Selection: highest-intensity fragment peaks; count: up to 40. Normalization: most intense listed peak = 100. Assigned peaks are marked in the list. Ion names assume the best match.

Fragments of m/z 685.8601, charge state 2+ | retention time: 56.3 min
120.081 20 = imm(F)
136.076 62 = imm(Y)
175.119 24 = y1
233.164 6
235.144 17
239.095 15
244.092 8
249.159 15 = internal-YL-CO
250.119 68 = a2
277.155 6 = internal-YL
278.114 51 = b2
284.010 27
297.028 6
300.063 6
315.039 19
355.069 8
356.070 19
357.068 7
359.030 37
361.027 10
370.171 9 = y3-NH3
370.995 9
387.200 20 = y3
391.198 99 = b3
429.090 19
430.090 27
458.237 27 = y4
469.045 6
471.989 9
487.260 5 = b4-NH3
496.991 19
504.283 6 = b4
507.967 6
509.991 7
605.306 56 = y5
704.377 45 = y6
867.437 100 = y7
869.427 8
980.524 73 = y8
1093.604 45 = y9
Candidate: NYLLYVFAPDR
Estimated probability: 99%
Alternatives: n/a
Theoretical neutral mass: 1369.7030 Da
Mass error: +1.9 ppm
Backbone bonds with an ion: 8 of 10
Observed mass: 1369.706 Da

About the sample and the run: The sample derives from Homo sapiens. The fragments were produced by HCD.